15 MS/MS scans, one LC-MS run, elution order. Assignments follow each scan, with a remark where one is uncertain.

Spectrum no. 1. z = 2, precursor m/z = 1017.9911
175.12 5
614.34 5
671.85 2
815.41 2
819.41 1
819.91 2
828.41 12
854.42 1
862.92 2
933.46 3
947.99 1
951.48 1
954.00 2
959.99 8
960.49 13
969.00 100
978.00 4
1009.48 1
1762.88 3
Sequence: VIS(ph)PSEDRKQPSNNLDR
Conf.: moderate
Alternatives: VISPS(ph)EDRKQPSNNLDR [very low]
Too few site-determining ions to place the modification firmly.
From protein: Protein kinase C alpha type (Prkca, P20444)
Residues: 317-333
Protein's organism: Mus musculus
Measured neutral mass: 2033.968 Da
Ion assignments (first sequence): 175.12 (y1) | 614.34 (y10 2+) | 671.85 (y11 2+) | 815.41 (y7) | 819.41 (y14-H2O 2+) | 819.91 (y14-NH3 2+) | 828.41 (y14 2+) | 862.92 (y15-H3PO4 2+) | 969.00 (precursor-H3PO4 2+) | 1009.48 (precursor-NH3 2+) | 1762.88 (b16-H3PO4)

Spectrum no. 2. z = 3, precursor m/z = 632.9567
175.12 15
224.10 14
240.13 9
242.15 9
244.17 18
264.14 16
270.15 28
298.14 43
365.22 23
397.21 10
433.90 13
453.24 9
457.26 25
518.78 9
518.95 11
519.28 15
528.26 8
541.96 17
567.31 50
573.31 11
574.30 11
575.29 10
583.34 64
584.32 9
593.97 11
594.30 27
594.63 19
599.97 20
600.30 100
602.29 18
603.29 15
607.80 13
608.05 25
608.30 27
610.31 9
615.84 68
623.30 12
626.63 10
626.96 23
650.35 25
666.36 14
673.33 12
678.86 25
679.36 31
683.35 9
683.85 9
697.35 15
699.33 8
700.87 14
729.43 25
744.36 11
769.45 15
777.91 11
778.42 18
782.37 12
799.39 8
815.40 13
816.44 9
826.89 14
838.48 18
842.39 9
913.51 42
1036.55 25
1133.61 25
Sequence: KQQEEAQAAAAAAS(ph)AESR
Conf.: moderate
Alternatives: KQQEEAQAAAAAASAES(ph)R [very low]
Too few site-determining ions to place the modification firmly.
From protein: Sodium channel protein type 2 subunit alpha (Scn2a, B1AWN6)
Residues: 455-472
Protein's organism: Mus musculus
Measured neutral mass: 1895.848 Da
Ion assignments (first sequence): 175.12 (y1) | 240.13 (b2-NH3) | 528.26 (b10 2+) | 600.30 (precursor-H3PO4 3+) | 602.29 (y6-H3PO4) | 626.96 (precursor-H2O 3+) | 673.33 (y7-H3PO4) | 744.36 (y8-H3PO4) | 815.40 (y9-H3PO4) | 842.39 (b7)

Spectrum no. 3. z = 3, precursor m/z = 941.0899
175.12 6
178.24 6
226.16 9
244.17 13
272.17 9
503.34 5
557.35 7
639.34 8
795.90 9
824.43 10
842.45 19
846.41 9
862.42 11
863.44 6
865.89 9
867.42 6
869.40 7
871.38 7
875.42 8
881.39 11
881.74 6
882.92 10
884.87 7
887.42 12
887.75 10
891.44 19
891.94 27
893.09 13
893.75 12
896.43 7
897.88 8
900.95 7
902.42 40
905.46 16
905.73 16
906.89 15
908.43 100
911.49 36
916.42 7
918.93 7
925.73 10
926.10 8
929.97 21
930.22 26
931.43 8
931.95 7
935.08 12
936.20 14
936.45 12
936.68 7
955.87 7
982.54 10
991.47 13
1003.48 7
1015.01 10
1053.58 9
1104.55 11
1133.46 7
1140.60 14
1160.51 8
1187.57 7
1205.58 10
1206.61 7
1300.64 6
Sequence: S(ph)RDESASETSTPSEHSAAPSPQVEVR
Conf.: low
Alternatives: SRDES(ph)ASETSTPSEHSAAPSPQVEVR [very low]; SRDESAS(ph)ETSTPSEHSAAPSPQVEVR [very low]; SRDESASETST(ph)PSEHSAAPSPQVEVR [very low]
Too few site-determining ions to place the modification firmly.
Measured neutral mass: 2820.248 Da
Ion assignments (first sequence): 175.12 (y1) | 639.34 (y12 2+) | 795.90 (y15 2+) | 846.41 (y16 2+) | 871.38 (b17-H3PO4 2+) | 906.89 (b18-H3PO4 2+) | 908.43 (precursor-H3PO4 3+) | 911.49 (y8) | 931.95 (y18-NH3 2+) | 935.08 (precursor-H2O 3+) | 955.87 (b18 2+) | 982.54 (y9) | 1053.58 (y10) | 1133.46 (b11-H3PO4) | 1140.60 (y11)

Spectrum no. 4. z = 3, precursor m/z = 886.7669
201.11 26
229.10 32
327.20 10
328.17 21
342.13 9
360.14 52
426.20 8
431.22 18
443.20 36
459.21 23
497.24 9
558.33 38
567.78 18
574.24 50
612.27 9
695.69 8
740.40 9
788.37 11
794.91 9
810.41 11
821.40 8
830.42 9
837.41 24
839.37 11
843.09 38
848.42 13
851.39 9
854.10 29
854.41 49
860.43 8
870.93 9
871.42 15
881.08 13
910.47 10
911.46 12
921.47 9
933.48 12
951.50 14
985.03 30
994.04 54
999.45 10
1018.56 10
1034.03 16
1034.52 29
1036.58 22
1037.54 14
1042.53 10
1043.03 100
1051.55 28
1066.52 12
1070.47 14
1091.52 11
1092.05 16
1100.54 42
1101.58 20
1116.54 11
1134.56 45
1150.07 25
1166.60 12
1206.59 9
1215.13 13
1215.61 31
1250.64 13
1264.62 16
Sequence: MPMVDPEAQAPTKQPPKSS(ph)PNTVK
Conf.: moderate
Alternatives: MPMVDPEAQAPTKQPPKS(ph)SPNTVK [very low]
Too few site-determining ions to place the modification firmly.
From protein: Muscarinic acetylcholine receptor M1 (Chrm1, P12657)
Residues: 304-327
Protein's organism: Mus musculus
Measured neutral mass: 2657.279 Da
Ion assignments (first sequence): 201.11 (a2) | 229.10 (b2) | 327.20 (int PTK) | 328.17 (int PMV) | 342.13 (b3-H2O) | 360.14 (b3) | 426.20 (int PEAQ) | 431.22 (a4) | 443.20 (int PMVD) | 459.21 (b4) | 497.24 (int PEAQA) | 558.33 (y5) | 567.78 (y10 2+) | 574.24 (b5) | 794.91 (y14 2+) | 843.09 (y23 3+) | 854.10 (precursor-H3PO4 3+) | 881.08 (precursor-NH3 3+) | 921.47 (y17-NH3 2+) | 994.04 (y19-H3PO4 2+) | 999.45 (b9) | 1034.03 (y19-H2O 2+) | 1034.52 (y19-NH3 2+) | 1036.58 (y10-H3PO4) | 1043.03 (y19 2+) | 1051.55 (y20-H3PO4 2+) | 1070.47 (b10) | 1100.54 (y20 2+) | 1116.54 (y10-H2O) | 1134.56 (y10) | 1150.07 (y21 2+) | 1166.60 (y22-H3PO4 2+) | 1206.59 (y22-H2O 2+) | 1215.13 (y23-H3PO4 2+) | 1215.61 (y22 2+)

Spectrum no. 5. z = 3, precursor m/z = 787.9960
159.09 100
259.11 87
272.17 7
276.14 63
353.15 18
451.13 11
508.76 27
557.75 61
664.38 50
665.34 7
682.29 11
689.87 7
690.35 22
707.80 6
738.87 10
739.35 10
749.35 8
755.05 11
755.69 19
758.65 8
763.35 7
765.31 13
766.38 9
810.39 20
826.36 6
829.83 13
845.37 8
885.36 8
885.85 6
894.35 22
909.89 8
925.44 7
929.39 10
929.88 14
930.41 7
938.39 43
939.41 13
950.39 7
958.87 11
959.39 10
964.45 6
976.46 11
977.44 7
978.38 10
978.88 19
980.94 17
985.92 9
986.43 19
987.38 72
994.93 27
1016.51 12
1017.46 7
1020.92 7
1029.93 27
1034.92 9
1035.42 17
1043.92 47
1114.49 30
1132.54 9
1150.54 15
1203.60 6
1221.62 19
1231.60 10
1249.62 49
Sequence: SNQTNHKPS(ph)PDQDEEEGIWA
Conf.: very high
Cleavages seen: 9 of 19
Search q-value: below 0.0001
Measured neutral mass: 2360.966 Da
Ion assignments: 159.09 (immonium W) | 276.14 (y2) | 682.29 (b6) | 707.80 (b12 2+) | 765.31 (b13 2+) | 810.39 (b7) | 829.83 (b14 2+) | 845.37 (b15-H3PO4 2+) | 894.35 (b15 2+) | 909.89 (b16-H3PO4 2+) | 938.39 (b17-H3PO4 2+) | 958.87 (b16 2+) | 976.46 (b9-H3PO4) | 978.38 (b17-H2O 2+) | 978.88 (b17-NH3 2+) | 987.38 (b17 2+) | 994.93 (b18-H3PO4 2+) | 1034.92 (b18-H2O 2+) | 1035.42 (b18-NH3 2+) | 1043.92 (b18 2+)

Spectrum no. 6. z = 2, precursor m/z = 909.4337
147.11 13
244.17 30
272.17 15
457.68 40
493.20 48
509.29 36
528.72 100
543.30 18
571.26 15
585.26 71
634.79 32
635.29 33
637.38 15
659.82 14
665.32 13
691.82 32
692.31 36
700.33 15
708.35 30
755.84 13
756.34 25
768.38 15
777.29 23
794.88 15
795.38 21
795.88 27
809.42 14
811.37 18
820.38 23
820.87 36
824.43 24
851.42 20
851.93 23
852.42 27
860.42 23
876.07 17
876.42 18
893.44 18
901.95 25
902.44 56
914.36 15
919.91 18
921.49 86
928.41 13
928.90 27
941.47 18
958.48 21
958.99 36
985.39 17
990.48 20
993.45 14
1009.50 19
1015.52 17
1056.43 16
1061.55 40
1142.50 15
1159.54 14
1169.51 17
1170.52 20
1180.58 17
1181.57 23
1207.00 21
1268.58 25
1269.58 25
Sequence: ALSSGGSVAS(ph)PPPSPAMPK
Conf.: high
Cleavages seen: 6 of 18
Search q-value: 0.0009
From protein: GRB10-interacting GYF protein 1 (Gigyf1, Q99MR1)
Residues: 15-33
Protein's organism: Mus musculus
Measured neutral mass: 1816.853 Da
Ion assignments: 147.11 (y1) | 244.17 (y2) | 543.30 (y5) | 571.26 (y11-H2O 2+) | 768.38 (y17-H3PO4 2+) | 824.43 (y8) | 921.49 (y9) | 1061.55 (y11-H3PO4) | 1142.50 (y11-NH3) | 1159.54 (y11) | 1170.52 (b13-H2O)

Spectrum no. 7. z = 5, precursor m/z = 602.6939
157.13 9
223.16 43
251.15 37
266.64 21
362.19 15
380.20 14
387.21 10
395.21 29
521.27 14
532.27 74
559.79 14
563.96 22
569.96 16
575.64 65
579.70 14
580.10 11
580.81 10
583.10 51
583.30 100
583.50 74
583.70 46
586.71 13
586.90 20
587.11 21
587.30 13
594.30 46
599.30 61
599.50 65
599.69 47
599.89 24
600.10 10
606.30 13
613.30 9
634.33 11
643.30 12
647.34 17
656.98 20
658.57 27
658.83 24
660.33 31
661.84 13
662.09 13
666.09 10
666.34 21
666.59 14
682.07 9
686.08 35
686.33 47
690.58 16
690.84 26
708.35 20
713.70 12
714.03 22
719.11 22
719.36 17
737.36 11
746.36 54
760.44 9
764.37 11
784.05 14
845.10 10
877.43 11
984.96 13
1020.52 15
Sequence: HIEPELAGRDS(ph)PVRAEMPGNLQHYGR
Conf.: high
Cleavages seen: 13 of 25
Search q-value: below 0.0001
From protein: Vacuolar fusion protein CCZ1 homolog (Ccz1, Q8C1Y8)
Residues: 254-279
Protein's organism: Mus musculus
Measured neutral mass: 3008.433 Da
Ion assignments: 223.16 (a2) | 251.15 (b2) | 266.64 (y4 2+) | 362.19 (b3-H2O) | 380.20 (b3) | 387.21 (y6 2+) | 395.21 (y3) | 521.27 (y9 2+) | 532.27 (y4) | 559.79 (b10 2+) | 575.64 (y15 3+) | 583.10 (precursor-H3PO4 5+) | 583.30 (precursor-H3PO4 5+ isotope) | 583.50 (precursor-H3PO4 5+ 2nd isotope) | 583.70 (precursor-H3PO4 5+ 3rd isotope) | 594.30 (b11-H3PO4 2+) | 599.30 (precursor-NH3 5+) | 599.50 (precursor-NH3 5+ isotope) | 599.69 (precursor-NH3 5+ 2nd isotope) | 599.89 (precursor-NH3 5+ 3rd isotope) | 606.30 (b5) | 613.30 (b16 3+) | 643.30 (y5-NH3) | 656.98 (b17 3+) | 660.33 (y5) | 708.35 (b19 3+) | 746.36 (b20 3+) | 764.37 (y20 3+) | 784.05 (b21 3+) | 877.43 (y23 3+) | 984.96 (b17 2+)

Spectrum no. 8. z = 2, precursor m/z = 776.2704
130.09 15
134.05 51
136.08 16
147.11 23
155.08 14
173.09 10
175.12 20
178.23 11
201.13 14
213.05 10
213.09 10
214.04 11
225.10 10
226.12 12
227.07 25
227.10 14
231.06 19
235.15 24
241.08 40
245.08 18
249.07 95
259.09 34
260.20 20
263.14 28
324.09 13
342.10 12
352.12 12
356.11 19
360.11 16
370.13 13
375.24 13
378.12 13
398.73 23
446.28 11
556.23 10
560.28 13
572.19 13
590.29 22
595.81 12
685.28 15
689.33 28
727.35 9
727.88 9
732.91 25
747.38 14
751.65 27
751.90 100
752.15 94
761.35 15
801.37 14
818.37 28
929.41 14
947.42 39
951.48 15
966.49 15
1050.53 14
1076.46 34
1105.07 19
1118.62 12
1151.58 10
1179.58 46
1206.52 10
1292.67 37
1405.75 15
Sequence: YVIS(ph)DEEEEEDD
Conf.: very high
Cleavages seen: 4 of 11
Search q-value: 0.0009
From protein: RNA polymerase-associated protein LEO1 (Leo1, Q5XJE5)
Residues: 656-667
Protein's organism: Mus musculus
Measured neutral mass: 1550.526 Da
Ion assignments: 134.05 (y1) | 136.08 (immonium Y) | 231.06 (y2-H2O) | 235.15 (a2) | 249.07 (y2) | 263.14 (b2) | 360.11 (y3-H2O) | 378.12 (y3) | 560.28 (b5-H3PO4) | 689.33 (b6-H3PO4) | 818.37 (b7-H3PO4) | 947.42 (b8-H3PO4) | 1076.46 (b9-H3PO4)

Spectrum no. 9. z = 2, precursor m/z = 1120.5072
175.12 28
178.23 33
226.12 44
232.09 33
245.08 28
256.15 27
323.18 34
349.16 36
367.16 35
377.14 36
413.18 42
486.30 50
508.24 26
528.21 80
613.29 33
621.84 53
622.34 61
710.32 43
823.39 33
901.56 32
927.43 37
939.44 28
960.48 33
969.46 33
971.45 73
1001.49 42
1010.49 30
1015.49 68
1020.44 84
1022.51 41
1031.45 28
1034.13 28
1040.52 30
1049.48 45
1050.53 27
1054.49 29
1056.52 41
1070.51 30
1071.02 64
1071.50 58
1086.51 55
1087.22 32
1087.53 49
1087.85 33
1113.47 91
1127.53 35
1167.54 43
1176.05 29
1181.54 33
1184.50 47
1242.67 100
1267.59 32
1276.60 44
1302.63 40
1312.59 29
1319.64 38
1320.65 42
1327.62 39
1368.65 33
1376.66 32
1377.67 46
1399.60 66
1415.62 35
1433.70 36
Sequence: LSPWEDLSQAPTM(ox)DS(ph)PLEK
Conf.: high
Cleavages seen: 6 of 18
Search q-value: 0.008
From protein: Phospholipid phosphatase-related protein type 2 (Plppr2, Q8VCY8)
Residues: 298-316
Protein's organism: Mus musculus
Measured neutral mass: 2239.000 Da
Ion assignments: 413.18 (int PWE) | 486.30 (y4) | 508.24 (y9-H3PO4 2+) | 528.21 (int PWED) | 613.29 (b5) | 710.32 (b6-H2O) | 823.39 (b7-H2O) | 971.45 (y17-H3PO4 2+) | 1015.49 (y9-H3PO4) | 1020.44 (y17 2+) | 1056.52 (b9) | 1071.50 (precursor-H3PO4 2+) | 1086.51 (y10-H3PO4) | 1113.47 (y9) | 1127.53 (b10) | 1184.50 (y10) | 1399.60 (y12)

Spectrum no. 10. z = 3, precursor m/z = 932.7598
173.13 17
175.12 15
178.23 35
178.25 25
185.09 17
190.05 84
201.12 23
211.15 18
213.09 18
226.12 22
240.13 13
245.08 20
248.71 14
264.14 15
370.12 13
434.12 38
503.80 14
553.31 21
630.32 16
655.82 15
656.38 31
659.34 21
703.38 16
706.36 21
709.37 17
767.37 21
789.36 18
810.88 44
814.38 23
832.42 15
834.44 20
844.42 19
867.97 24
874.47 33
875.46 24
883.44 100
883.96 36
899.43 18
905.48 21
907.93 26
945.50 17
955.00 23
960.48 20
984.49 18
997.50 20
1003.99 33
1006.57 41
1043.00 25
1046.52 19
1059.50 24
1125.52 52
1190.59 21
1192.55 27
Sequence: (ac)-M(ox)EDIDQSSLVSSSADS(ph)PPRPPPAFK
Conf.: moderate
Alternatives: (ac)-M(ox)EDIDQSSLVSSS(ph)ADSPPRPPPAFK [very low]; (ac)-M(ox)EDIDQSSLVSS(ph)SADSPPRPPPAFK [very low]
Too few site-determining ions to place the modification firmly.
From protein: Reticulon-4 (Rtn4, Q99P72)
Residues: 1-25
Protein's organism: Mus musculus
Measured neutral mass: 2795.258 Da
Ion assignments (first sequence): 190.05 (b1) | 370.12 (b3-CH4SO) | 434.12 (b3) | 503.80 (y9 2+) | 656.38 (y6) | 767.37 (y14 2+) | 810.88 (y15 2+) | 867.97 (y17-H3PO4 2+) | 907.93 (y17-H2O 2+) | 955.00 (y19-H3PO4 2+) | 960.48 (y18 2+) | 1003.99 (y19 2+) | 1006.57 (y9) | 1059.50 (y20-NH3 2+) | 1125.52 (y21 2+) | 1190.59 (y23-H3PO4 2+)

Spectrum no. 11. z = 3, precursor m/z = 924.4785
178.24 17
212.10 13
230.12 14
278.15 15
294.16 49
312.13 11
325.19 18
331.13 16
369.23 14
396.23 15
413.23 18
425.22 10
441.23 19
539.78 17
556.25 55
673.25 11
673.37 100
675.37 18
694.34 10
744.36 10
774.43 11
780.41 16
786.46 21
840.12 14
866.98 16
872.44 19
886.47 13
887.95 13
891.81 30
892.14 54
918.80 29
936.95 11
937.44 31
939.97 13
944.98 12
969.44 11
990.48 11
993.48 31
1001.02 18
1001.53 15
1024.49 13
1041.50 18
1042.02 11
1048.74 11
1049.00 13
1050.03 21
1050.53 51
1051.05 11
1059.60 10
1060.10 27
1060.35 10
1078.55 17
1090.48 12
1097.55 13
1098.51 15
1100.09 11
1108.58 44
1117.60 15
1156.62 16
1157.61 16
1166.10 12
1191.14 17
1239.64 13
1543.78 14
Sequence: VGHFDPVTRS(ph)PLTQEQLIPNLAMK
Conf.: high
Cleavages seen: 8 of 23
From protein: E3 ubiquitin-protein ligase CHIP (Stub1, Q9WUD1)
Residues: 265-288
Protein's organism: Mus musculus
Measured neutral mass: 2770.414 Da
Ion assignments: 212.10 (int PN) | 230.12 (int TQ) | 278.15 (y2) | 294.16 (b3) | 325.19 (int IPN) | 396.23 (int PNLA) | 413.23 (a4) | 441.23 (b4) | 539.78 (b10-H3PO4 2+) | 556.25 (b5) | 673.37 (y6) | 744.36 (b13 2+) | 786.46 (y7) | 872.44 (y22 3+) | 887.95 (b16-H3PO4 2+) | 891.81 (precursor-H3PO4 3+) | 892.14 (precursor-H3PO4 3+ isotope) | 918.80 (precursor-NH3 3+) | 993.48 (b17 2+) | 1041.50 (b18-NH3 2+) | 1050.03 (b18 2+) | 1050.53 (b18 2+ isotope) | 1051.05 (y18-H2O 2+) | 1059.60 (y19-H3PO4 2+) | 1078.55 (b10-H3PO4) | 1108.58 (y19 2+) | 1166.10 (y20 2+) | 1239.64 (y21 2+)

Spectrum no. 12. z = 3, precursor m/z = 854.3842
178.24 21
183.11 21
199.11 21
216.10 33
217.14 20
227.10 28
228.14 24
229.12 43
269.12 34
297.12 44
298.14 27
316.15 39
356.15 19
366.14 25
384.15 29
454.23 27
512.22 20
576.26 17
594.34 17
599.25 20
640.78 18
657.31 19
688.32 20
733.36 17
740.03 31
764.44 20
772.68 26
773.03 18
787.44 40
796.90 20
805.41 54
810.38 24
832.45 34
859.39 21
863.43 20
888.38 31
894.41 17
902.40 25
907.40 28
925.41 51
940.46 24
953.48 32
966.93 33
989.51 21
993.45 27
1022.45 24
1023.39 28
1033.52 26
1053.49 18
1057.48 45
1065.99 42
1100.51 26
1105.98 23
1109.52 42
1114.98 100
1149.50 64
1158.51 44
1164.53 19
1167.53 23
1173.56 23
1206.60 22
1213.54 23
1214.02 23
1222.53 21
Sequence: (pyro)-QGGASQSDKT(ph)PEELFHPLGADSQV
Conf.: low
Alternatives: (pyro)-QGGASQS(ph)DKTPEELFHPLGADSQV [very low]
Too few site-determining ions to place the modification firmly.
From protein: Solute carrier family 2, facilitated glucose transporter member 1 (Slc2a1, P17809)
Residues: 469-492
Protein's organism: Mus musculus
Measured neutral mass: 2560.131 Da
Ion assignments (first sequence): 199.11 (int PE-CO) | 216.10 (int SQ) | 227.10 (int PE) | 228.14 (y2-H2O) | 229.12 (y2-NH3) | 269.12 (a4) | 297.12 (b4) | 316.15 (y3-NH3) | 356.15 (int PEE) | 366.14 (b5-H2O) | 384.15 (b5) | 454.23 (int PLGAD) | 512.22 (b6) | 576.26 (y6) | 599.25 (b7) | 640.78 (b13-H3PO4 2+) | 888.38 (b16 2+) | 925.41 (b10-H3PO4) | 993.45 (b18 2+) | 1022.45 (b11-H3PO4) | 1023.39 (b10) | 1053.49 (y10-NH3) | 1057.48 (b20 2+) | 1065.99 (b21-H3PO4 2+) | 1105.98 (b21-H2O 2+) | 1109.52 (b22-H3PO4 2+) | 1114.98 (b21 2+) | 1149.50 (b22-H2O 2+) | 1158.51 (b22 2+) | 1173.56 (b23-H3PO4 2+) | 1213.54 (b23-H2O 2+) | 1214.02 (b23-NH3 2+) | 1222.53 (b23 2+)

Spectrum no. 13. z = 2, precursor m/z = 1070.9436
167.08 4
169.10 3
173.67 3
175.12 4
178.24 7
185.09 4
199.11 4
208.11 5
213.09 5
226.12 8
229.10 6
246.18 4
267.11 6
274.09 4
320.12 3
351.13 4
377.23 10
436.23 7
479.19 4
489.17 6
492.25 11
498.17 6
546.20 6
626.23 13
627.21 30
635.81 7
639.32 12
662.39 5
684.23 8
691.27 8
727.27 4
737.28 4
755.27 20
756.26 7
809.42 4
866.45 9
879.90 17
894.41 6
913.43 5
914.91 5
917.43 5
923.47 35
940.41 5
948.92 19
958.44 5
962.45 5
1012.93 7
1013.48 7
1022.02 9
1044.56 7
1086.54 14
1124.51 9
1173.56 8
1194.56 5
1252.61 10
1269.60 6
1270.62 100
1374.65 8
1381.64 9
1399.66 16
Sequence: GASS(ph)PDM(ox)EPSYGGGLFDMVK
Conf.: high
Alternatives: GAS(ph)SPDM(ox)EPSYGGGLFDMVK [very low]
Too few site-determining ions to place the modification firmly.
Cleavages seen: 12 of 19
From protein: Auxilin (Dnajc6, Q80TZ3)
Residues: 33-52
Protein's organism: Mus musculus
Measured neutral mass: 2139.873 Da
Ion assignments (first sequence): 167.08 (int PS-H2O) | 185.09 (int PS) | 213.09 (int PD) | 246.18 (y2) | 377.23 (y3) | 489.17 (int PDM(ox)E) | 492.25 (y4) | 635.81 (y12 2+) | 639.32 (y5) | 809.42 (y7) | 866.45 (y8) | 879.90 (y16 2+) | 923.47 (y9) | 1086.54 (y10) | 1173.56 (y11) | 1252.61 (y12-H2O) | 1270.62 (y12) | 1381.64 (y13-H2O) | 1399.66 (y13)

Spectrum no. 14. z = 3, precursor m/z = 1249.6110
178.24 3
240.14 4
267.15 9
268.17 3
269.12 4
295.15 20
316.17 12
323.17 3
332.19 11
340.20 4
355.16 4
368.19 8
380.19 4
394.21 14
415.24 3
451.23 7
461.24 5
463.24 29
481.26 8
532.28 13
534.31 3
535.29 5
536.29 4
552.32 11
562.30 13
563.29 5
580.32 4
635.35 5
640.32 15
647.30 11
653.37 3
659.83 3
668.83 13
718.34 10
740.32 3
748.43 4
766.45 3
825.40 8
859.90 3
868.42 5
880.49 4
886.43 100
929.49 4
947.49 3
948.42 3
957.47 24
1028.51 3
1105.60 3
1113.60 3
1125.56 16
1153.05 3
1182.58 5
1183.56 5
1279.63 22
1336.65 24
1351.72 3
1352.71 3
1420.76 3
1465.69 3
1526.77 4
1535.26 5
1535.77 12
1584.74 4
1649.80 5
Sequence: FFVSVPGNVLATLNGSVLDS(ph)PSEGPGPAAPAADAEGQK
Conf.: high
Alternatives: FFVSVPGNVLATLNGS(ph)VLDSPSEGPGPAAPAADAEGQK [very low]
Too few site-determining ions to place the modification firmly.
Cleavages seen: 17 of 37
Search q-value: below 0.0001
Measured neutral mass: 3745.811 Da
Ion assignments (first sequence): 240.14 (int PAA) | 267.15 (a2) | 269.12 (int PGN) | 295.15 (b2) | 323.17 (int PGPA) | 332.19 (y3) | 355.16 (int PAAD) | 368.19 (int VPGN) | 394.21 (b3) | 461.24 (y4) | 463.24 (b4-H2O) | 532.28 (y5) | 552.32 (a5) | 562.30 (b5-H2O) | 580.32 (b5) | 640.32 (y14 2+) | 647.30 (y6) | 659.83 (y15-H2O 2+) | 668.83 (y15 2+) | 718.34 (y7) | 825.40 (y18 2+) | 859.90 (y19-H3PO4 2+) | 868.42 (y9-H2O) | 886.43 (y9) | 929.49 (b9-H2O) | 957.47 (y10) | 1028.51 (y11) | 1125.56 (y12) | 1182.58 (y13) | 1279.63 (y14) | 1336.65 (y15) | 1465.69 (y16) | 1535.26 (y33-H3PO4 2+) | 1535.77 (y33-H3PO4 2+ isotope)

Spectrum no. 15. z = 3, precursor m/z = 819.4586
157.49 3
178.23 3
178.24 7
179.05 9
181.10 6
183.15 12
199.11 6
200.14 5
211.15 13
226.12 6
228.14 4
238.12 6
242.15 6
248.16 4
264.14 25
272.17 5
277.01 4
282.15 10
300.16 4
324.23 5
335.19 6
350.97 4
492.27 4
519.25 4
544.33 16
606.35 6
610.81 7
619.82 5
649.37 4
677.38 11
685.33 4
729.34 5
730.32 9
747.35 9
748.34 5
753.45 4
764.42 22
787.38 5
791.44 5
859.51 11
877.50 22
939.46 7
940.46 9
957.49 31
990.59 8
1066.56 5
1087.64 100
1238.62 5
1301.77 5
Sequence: QLQS(ph)PLPLPTTLPLLSASIASTK
Conf.: very high
Cleavages seen: 12 of 22
From protein: DmX-like protein 2 (Dmxl2, Q8BPN8)
Residues: 2189-2211
Protein's organism: Mus musculus
Measured neutral mass: 2455.354 Da
Ion assignments: 181.10 (int PT-H2O) | 183.15 (int PL-CO) | 199.11 (int PT) | 211.15 (int PL) | 242.15 (b2) | 248.16 (y2) | 282.15 (int PTT-H2O) | 300.16 (int PTT) | 324.23 (int LPL) | 335.19 (y3) | 544.33 (y11 2+) | 606.35 (y6) | 649.37 (b6-H3PO4) | 677.38 (y7) | 729.34 (b6-H2O) | 730.32 (b6-NH3) | 747.35 (b6) | 764.42 (y8) | 859.51 (b8-H3PO4) | 877.50 (y9) | 939.46 (b8-H2O) | 940.46 (b8-NH3) | 957.49 (b8) | 990.59 (y10) | 1087.64 (y11) | 1238.62 (b11-H2O) | 1301.77 (y13)

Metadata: The sample was prepared from Mus musculus. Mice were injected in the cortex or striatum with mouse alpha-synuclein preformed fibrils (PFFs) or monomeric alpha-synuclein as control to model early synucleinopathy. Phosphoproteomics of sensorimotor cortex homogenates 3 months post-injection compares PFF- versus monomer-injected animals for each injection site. Recorded for this sample: strain: C57; material: sensorimotor cortex homogenate; treatment: alpha-synuclein preformed fibrils; time: 3 months post-injection; extract: phosphopeptide enrichment (PolyMAC). The proteins had been digested by trypsin. The measurements used Orbitrap Fusion Lumos as the mass spectrometer and HCD for fragmentation.